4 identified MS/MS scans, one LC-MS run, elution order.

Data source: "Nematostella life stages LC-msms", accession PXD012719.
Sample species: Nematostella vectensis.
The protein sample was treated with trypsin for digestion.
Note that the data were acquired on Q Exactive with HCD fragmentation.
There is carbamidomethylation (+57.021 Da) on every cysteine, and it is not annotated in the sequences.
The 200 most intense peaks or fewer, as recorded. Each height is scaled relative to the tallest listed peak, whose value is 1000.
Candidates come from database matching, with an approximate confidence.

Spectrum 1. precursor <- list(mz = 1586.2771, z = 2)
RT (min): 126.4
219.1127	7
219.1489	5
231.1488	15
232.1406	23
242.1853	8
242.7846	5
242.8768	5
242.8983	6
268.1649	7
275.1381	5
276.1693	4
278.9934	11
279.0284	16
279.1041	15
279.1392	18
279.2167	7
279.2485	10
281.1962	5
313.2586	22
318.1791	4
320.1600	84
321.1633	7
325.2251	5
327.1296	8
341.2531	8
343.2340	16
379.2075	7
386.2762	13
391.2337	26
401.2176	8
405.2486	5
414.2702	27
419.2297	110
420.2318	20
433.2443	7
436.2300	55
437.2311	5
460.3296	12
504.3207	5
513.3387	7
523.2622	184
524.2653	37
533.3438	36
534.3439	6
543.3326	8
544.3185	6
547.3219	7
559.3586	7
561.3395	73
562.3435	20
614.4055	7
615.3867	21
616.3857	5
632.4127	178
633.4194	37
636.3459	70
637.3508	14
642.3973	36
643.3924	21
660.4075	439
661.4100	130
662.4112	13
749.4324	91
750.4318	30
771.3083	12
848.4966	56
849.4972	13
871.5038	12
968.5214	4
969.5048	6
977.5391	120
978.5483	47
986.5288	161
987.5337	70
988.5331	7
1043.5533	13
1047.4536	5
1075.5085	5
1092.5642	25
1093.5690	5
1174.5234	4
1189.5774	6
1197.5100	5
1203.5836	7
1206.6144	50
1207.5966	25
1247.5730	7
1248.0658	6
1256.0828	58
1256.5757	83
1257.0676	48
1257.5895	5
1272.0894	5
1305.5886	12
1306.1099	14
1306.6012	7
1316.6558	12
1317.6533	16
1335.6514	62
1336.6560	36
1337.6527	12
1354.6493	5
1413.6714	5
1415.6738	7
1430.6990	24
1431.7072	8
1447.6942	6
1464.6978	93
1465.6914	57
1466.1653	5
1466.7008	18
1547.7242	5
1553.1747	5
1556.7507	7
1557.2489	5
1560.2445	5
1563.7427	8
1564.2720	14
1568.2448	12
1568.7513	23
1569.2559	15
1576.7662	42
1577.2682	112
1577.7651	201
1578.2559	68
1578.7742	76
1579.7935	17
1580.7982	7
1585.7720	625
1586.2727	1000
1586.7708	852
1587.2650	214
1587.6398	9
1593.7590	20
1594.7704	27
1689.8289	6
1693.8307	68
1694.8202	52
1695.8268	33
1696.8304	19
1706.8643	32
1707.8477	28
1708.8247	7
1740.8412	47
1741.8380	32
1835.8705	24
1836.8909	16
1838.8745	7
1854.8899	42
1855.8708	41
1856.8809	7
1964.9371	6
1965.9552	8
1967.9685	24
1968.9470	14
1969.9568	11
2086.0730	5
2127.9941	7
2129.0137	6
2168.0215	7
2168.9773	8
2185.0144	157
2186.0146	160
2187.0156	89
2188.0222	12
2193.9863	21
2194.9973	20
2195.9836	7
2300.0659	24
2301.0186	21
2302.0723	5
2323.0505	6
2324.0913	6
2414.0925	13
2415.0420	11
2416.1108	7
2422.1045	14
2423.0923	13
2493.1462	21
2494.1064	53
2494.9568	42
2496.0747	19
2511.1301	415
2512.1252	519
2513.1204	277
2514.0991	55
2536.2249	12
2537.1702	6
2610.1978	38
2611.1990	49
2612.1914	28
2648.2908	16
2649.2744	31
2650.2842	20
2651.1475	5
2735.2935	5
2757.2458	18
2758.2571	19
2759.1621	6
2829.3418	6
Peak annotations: 232.1406 is y2 +GR, 379.2075 is y3 +F, 436.2300 is y4 +G, 523.2622 is y5 +S, 636.3459 is y6 +I, 749.4324 is y7 +L, 848.4966 is y8 +V, 977.5391 is y9 +E, 1092.5642 is y10 +D, 1206.6144 is y11 +N, 1335.6514 is y12 +E, 1464.6978 is y13 +E, 1740.8412 is y15 +YI, 1854.8899 is y16 +N, 1967.9685 is y17 +L, 2127.9941 is y18 +C, 2185.0144 is y19 +G, 2300.0659 is y20 +D, 2414.0925 is y21 +N, 2511.1301 is y22 +P, 1256.0828 is y22 2+, 2610.1978 is y23 +V, 1305.5886 is y23 2+, 2757.2458 is y24 +F, 242.1853 is b2 +KI, 343.2340 is b3 +T, 414.2702 is b4 +A, 561.3395 is b5 +F, 660.4075 is b6 +V, 871.5038 is b8 +PN, 986.5288 is b9 +D, 1043.5533 is b10 +G, 1203.5836 is b11 +C, 1316.6558 is b12 +L, 1430.6990 is b13 +N, 1593.7590 is b14 +Y, 1706.8643 is b15 +I, 1835.8705 is b16 +E, 1964.9371 is b17 +E, 2193.9863 is b19 +ND, 2323.0505 is b20 +E, 2422.1045 is b21 +V, 2648.2908 is b23 +LI, 2735.2935 is b24 +S, 1189.5774 is y11-NH3, 1317.6533 is y12-H2O, 2168.0215 is y19-NH3, 2493.1462 is y22-H2O, 2494.1064 is y22-NH3, 1247.5730 is y22-NH3 2+, 325.2251 is b3-H2O, 543.3326 is b5-H2O, 544.3185 is b5-NH3, 642.3973 is b6-H2O, 968.5214 is b9-H2O, 969.5048 is b9-NH3, 1413.6714 is b13-NH3, 1689.8289 is b15-NH3, 386.2762 is a4, 533.3438 is a5, 632.4127 is a6, 1576.7662 is prec-H2O 2+, 1577.2682 is prec-NH3 2+, 1585.7720 is prec 2+, 219.1127 is internal-AF, 318.1791 is internal-AFV, 320.1600 is internal-TAF, 327.1296 is internal-PND, 419.2297 is internal-TAFV, 433.2443 is internal-ITAF, 321.1633 is internal-TAF isotope, 420.2318 is internal-TAFV isotope, 437.2311 is y4 isotope, 524.2653 is y5 isotope, 534.3439 is a5 isotope, 562.3435 is b5 isotope, 633.4194 is a6 isotope, 637.3508 is y6 isotope, 661.4100 is b6 isotope, 662.4112 is b6 2nd isotope, 750.4318 is y7 isotope, 849.4972 is y8 isotope, 978.5483 is y9 isotope, 987.5337 is b9 isotope, 988.5331 is b9 2nd isotope, 1093.5690 is y10 isotope, 1248.0658 is y22-NH3 2+ isotope, 1256.5757 is y22 2+ isotope, 1257.0676 is y22 2+ 2nd isotope, 1336.6560 is y12 isotope, 1337.6527 is y12 2nd isotope, 1431.7072 is b13 isotope, 1465.6914 is y13 isotope, 1466.7008 is y13 2nd isotope, 1577.7651 is prec-NH3 2+ isotope, 1578.2559 is prec-NH3 2+ 2nd isotope, 1586.2727 is prec 2+ isotope, 1586.7708 is prec 2+ 2nd isotope, 1587.2650 is prec 2+ 3rd isotope, 1594.7704 is b14 isotope, 1741.8380 is y15 isotope, 1965.9552 is b17 isotope, 2129.0137 is y18 isotope, 2186.0146 is y19 isotope, 2187.0156 is y19 2nd isotope, 2188.0222 is y19 3rd isotope, 2194.9973 is b19 isotope, 2195.9836 is b19 2nd isotope, 2423.0923 is b21 isotope, 2512.1252 is y22 isotope, 2513.1204 is y22 2nd isotope, 2611.1990 is y23 isotope, 2612.1914 is y23 2nd isotope, 2649.2744 is b23 isotope, 2650.2842 is b23 2nd isotope, 2758.2571 is y24 isotope
Proposed peptides:
#1 KITAFVPNDGCLNYIEENDEVLISGFGR as its M+1 isotope, probability 0.99
Modified residues: only the fixed ones | Bonds covered: 25 of 27

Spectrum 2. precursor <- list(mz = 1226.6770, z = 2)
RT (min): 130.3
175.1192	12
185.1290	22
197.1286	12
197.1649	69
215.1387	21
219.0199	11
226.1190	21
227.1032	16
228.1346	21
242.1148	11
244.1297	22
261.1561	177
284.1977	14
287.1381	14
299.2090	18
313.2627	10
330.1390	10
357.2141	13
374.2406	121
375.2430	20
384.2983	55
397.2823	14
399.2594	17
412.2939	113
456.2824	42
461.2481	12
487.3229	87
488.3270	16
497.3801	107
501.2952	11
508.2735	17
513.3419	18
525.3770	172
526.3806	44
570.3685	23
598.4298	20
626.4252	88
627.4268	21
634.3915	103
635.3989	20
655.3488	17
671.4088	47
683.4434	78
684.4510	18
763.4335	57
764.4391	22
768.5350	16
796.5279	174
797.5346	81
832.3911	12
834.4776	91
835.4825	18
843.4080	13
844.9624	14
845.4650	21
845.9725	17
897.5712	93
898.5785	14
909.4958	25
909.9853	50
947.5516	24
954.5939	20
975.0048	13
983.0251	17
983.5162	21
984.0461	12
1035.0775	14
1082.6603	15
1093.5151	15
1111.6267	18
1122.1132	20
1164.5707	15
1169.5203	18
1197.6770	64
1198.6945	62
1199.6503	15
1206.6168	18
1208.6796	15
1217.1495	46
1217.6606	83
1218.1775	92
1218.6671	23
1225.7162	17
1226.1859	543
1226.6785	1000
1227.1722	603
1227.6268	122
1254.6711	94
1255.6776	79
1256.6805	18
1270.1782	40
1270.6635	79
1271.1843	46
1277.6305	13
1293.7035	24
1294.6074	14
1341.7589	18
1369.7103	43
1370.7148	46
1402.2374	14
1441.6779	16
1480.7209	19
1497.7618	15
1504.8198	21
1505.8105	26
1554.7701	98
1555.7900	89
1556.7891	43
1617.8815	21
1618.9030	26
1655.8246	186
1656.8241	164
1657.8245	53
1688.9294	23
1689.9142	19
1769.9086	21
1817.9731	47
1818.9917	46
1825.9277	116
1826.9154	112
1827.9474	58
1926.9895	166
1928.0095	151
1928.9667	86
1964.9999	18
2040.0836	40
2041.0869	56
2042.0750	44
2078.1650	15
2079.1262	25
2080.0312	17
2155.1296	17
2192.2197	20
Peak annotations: 261.1561 is y2 +NK, 374.2406 is y3 +L, 487.3229 is y4 +L, 634.3915 is y5 +F, 763.4335 is y6 +E, 834.4776 is y7 +A, 947.5516 is y8 +L, 1254.6711 is y11 +GSY, 1369.7103 is y12 +D, 1497.7618 is y13 +Q, 1554.7701 is y14 +G, 1655.8246 is y15 +T, 1825.9277 is y17 +GI, 1926.9895 is y18 +T, 2040.0836 is y19 +I, 299.2090 is b3 +KVA, 412.2939 is b4 +L, 525.3770 is b5 +I, 626.4252 is b6 +T, 683.4434 is b7 +G, 796.5279 is b8 +I, 897.5712 is b9 +T, 954.5939 is b10 +G, 1082.6603 is b11 +Q, 1197.6770 is b12 +D, 1341.7589 is b14 +GS, 1504.8198 is b15 +Y, 1617.8815 is b16 +L, 1688.9294 is b17 +A, 844.9624 is b17 2+, 1817.9731 is b18 +E, 909.4958 is b18 2+, 1964.9999 is b19 +F, 983.0251 is b19 2+, 244.1297 is y2-NH3, 357.2141 is y3-NH3, 1480.7209 is y13-NH3, 384.2983 is a4, 497.3801 is a5, 598.4298 is a6, 768.5350 is a8, 1217.1495 is prec-H2O 2+, 1217.6606 is prec-NH3 2+, 1226.1859 is prec 2+, 185.1290 is internal-AL, 197.1286 is internal-IT-H2O, 215.1387 is internal-IT, 228.1346 is internal-LN, 284.1977 is internal-VAL, 287.1381 is internal-TGQ, 397.2823 is internal-VALI, 399.2594 is internal-ALIT, 375.2430 is y3 isotope, 488.3270 is y4 isotope, 526.3806 is b5 isotope, 627.4268 is b6 isotope, 635.3989 is y5 isotope, 684.4510 is b7 isotope, 764.4391 is y6 isotope, 797.5346 is b8 isotope, 835.4825 is y7 isotope, 845.4650 is b17 2+ isotope, 845.9725 is b17 2+ 2nd isotope, 898.5785 is b9 isotope, 1226.6785 is prec 2+ isotope, 1227.1722 is prec 2+ 2nd isotope, 1255.6776 is y11 isotope, 1256.6805 is y11 2nd isotope, 1370.7148 is y12 isotope, 1505.8105 is b15 isotope, 1656.8241 is y15 isotope, 1657.8245 is y15 2nd isotope, 1818.9917 is b18 isotope, 2041.0869 is y19 isotope, 2042.0750 is y19 2nd isotope
Proposed peptides:
#1 KVALITGITGQDGSYLAEFLLNK as its M+1 isotope, probability 0.99
Modified residues: none | Bonds covered: 18 of 22

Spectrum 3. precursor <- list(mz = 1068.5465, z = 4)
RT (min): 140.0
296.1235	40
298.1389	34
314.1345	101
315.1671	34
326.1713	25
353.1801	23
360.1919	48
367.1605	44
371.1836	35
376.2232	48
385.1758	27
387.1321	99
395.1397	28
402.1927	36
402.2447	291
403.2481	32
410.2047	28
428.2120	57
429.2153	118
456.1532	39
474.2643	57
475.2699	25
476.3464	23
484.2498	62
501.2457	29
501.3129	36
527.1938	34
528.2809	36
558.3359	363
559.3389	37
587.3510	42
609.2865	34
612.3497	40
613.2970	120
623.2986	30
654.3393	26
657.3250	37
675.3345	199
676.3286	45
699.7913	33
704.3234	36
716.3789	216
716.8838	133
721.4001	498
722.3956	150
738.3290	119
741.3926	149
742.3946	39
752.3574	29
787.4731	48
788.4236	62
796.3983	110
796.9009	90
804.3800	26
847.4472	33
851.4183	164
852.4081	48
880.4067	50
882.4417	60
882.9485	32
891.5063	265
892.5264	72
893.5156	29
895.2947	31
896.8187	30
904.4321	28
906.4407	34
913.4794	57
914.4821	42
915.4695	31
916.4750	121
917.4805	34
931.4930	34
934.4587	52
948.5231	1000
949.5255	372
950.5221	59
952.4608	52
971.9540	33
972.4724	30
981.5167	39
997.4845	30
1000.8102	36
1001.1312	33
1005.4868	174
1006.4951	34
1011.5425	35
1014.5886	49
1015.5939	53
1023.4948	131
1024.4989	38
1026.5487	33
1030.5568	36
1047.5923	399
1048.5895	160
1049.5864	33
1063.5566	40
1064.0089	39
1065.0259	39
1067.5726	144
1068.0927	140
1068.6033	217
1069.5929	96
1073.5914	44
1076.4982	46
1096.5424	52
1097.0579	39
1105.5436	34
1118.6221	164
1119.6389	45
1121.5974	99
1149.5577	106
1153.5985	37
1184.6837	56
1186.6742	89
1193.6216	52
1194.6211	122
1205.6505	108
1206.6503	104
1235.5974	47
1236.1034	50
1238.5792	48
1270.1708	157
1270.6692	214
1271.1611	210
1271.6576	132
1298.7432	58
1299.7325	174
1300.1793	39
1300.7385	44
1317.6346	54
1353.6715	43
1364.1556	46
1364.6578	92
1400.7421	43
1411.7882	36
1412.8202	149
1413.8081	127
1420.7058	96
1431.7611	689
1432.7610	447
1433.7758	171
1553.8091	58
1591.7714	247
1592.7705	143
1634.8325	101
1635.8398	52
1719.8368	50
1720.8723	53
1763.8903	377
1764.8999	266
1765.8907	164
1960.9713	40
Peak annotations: 402.2447 is y3 +LNR, 501.3129 is y4 +V, 558.3359 is y5 +G, 721.4001 is y6 +Y, 891.5063 is y8 +GI, 948.5231 is y9 +G, 1047.5923 is y10 +V, 1118.6221 is y11 +A, 1205.6505 is y12 +S, 1431.7611 is y14 +PE, 716.3789 is y14 2+, 1591.7714 is y15 +C, 796.3983 is y15 2+, 1719.8368 is y16 +Q, 376.2232 is b3 +VLY, 738.3290 is b6 +ACM, 851.4183 is b7 +L, 952.4608 is b8 +T, 1023.4948 is b9 +A, 1634.8325 is b14, 1763.8903 is b15 +E, 882.4417 is b15 2+, 1105.5436 is b19 2+, 931.4930 is y9-NH3, 1030.5568 is y10-NH3, 972.4724 is y18-H2O 2+, 934.4587 is b8-H2O, 1005.4868 is b9-H2O, 1096.5424 is b19-H2O 2+, 1097.0579 is b19-NH3 2+, 296.1235 is internal-PES-H2O, 314.1345 is internal-PES, 315.1671 is internal-SAVG, 326.1713 is internal-EPV, 360.1919 is internal-PVY, 387.1321 is internal-CPE, 395.1397 is internal-YAC, 613.2970 is internal-PCLLE, 675.3345 is internal-PVYSVE, 403.2481 is y3 isotope, 559.3389 is y5 isotope, 716.8838 is y14 2+ isotope, 796.9009 is y15 2+ isotope, 882.9485 is b15 2+ isotope, 949.5255 is y9 isotope, 950.5221 is y9 2nd isotope, 1006.4951 is b9-H2O isotope, 1024.4989 is b9 isotope, 1048.5895 is y10 isotope, 1049.5864 is y10 2nd isotope, 1206.6503 is y12 isotope, 1432.7610 is y14 isotope, 1433.7758 is y14 2nd isotope, 1592.7705 is y15 isotope, 1635.8398 is b14 isotope, 1764.8999 is b15 isotope, 1765.8907 is b15 2nd isotope
Proposed peptides:
#1 VLYACMLTAKPCLLEPVYSVEIQCPESAVGGIYGVLNR as its M+1 isotope, probability 0.98
Modified residues: only the fixed ones | Bonds covered: 20 of 37

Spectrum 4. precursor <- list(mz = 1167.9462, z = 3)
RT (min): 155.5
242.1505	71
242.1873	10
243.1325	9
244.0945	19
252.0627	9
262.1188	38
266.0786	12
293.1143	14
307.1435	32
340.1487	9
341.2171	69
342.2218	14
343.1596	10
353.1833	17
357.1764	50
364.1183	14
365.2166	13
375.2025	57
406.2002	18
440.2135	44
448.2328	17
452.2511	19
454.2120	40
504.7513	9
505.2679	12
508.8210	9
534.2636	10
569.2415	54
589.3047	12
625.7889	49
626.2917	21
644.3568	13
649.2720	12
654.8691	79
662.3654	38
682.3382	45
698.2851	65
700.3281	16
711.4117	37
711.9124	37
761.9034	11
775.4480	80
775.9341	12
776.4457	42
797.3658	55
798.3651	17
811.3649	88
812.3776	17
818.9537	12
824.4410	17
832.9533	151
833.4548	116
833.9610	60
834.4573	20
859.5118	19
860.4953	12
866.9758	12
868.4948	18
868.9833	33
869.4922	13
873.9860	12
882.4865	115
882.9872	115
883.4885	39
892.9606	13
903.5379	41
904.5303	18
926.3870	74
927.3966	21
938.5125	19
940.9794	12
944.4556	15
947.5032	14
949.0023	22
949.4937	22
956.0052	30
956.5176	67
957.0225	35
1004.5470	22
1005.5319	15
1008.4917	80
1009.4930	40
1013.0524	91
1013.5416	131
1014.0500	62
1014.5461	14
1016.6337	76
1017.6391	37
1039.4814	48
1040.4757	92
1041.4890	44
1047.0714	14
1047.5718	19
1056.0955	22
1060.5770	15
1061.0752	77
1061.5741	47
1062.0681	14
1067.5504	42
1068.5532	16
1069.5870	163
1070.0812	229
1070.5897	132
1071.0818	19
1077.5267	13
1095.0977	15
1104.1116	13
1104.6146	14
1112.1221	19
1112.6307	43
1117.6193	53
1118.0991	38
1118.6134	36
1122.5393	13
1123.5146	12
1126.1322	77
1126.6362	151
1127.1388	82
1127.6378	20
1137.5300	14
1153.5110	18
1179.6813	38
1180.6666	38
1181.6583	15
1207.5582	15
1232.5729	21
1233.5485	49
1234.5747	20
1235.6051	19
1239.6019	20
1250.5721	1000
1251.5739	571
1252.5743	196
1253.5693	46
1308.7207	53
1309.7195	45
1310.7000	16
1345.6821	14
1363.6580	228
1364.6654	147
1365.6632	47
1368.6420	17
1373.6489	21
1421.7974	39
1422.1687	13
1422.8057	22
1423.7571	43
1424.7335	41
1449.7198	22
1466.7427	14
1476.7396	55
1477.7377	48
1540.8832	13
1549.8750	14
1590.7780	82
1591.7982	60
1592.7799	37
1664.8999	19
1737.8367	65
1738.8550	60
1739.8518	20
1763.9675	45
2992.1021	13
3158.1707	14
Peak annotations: 307.1435 is y2 +CK, 454.2120 is y3 +F, 569.2415 is y4 +D, 698.2851 is y5 +E, 811.3649 is y6 +I, 926.3870 is y7 +D, 1039.4814 is y8 +L, 1153.5110 is y9 +N, 1250.5721 is y10 +P, 625.7889 is y10 2+, 1363.6580 is y11 +L, 682.3382 is y11 2+, 1476.7396 is y12 +L, 1590.7780 is y13 +N, 1737.8367 is y14 +F, 242.1873 is b2 +KL, 903.5379 is b8, 1016.6337 is b9 +I, 508.8210 is b9 2+, 1179.6813 is b10 +Y, 1308.7207 is b11 +E, 654.8691 is b11 2+, 1421.7974 is b12 +L, 711.4117 is b12 2+, 1549.8750 is b13 +Q, 775.4480 is b13 2+, 1664.8999 is b14 +D, 832.9533 is b14 2+, 1763.9675 is b15 +V, 882.4865 is b15 2+, 956.0052 is b16 2+ +F, 1013.0524 is b17 2+ +N, 1069.5870 is b18 2+ +L, 1126.1322 is b19 2+ +L, 1232.5729 is y10-H2O, 1233.5485 is y10-NH3, 1234.5747 is y20-NH3 2+, 1466.7427 is y24-NH3 2+, 824.4410 is b14-NH3 2+, 873.9860 is b15-NH3 2+, 947.5032 is b16-NH3 2+, 1004.5470 is b17-NH3 2+, 1060.5770 is b18-H2O 2+, 1061.0752 is b18-NH3 2+, 1117.6193 is b19-NH3 2+, 242.1505 is internal-LQ, 243.1325 is internal-EL, 244.0945 is internal-QD, 262.1188 is internal-FN, 293.1143 is internal-YE, 341.2171 is internal-NLL, 343.1596 is internal-QDV, 357.1764 is internal-LQD, 375.2025 is internal-FNL, 406.2002 is internal-IYE, 440.2135 is internal-PNLD, 448.2328 is internal-PVNH, 662.3654 is internal-PVNHTI, 342.2218 is internal-NLL isotope, 626.2917 is y10 2+ isotope, 711.9124 is b12 2+ isotope, 833.4548 is b14 2+ isotope, 833.9610 is b14 2+ 2nd isotope, 834.4573 is b14 2+ 3rd isotope, 882.9872 is b15 2+ isotope, 883.4885 is b15 2+ 2nd isotope, 927.3966 is y7 isotope, 1017.6391 is b9 isotope, 1040.4757 is y8 isotope, 1061.5741 is b18-NH3 2+ isotope, 1062.0681 is b18-NH3 2+ 2nd isotope, 1070.0812 is b18 2+ isotope, 1070.5897 is b18 2+ 2nd isotope, 1126.6362 is b19 2+ isotope, 1127.1388 is b19 2+ 2nd isotope, 1127.6378 is b19 2+ 3rd isotope, 1251.5739 is y10 isotope, 1252.5743 is y10 2nd isotope, 1253.5693 is y10 3rd isotope, 1309.7195 is b11 isotope, 1364.6654 is y11 isotope, 1365.6632 is y11 2nd isotope, 1422.8057 is b12 isotope, 1477.7377 is y12 isotope
Proposed peptides:
#1 KLPVNHTIIYELQDVFNLLPNLDIEDFCK as its M+1 isotope, probability 0.99
Modified residues: only the fixed ones | Bonds covered: 21 of 28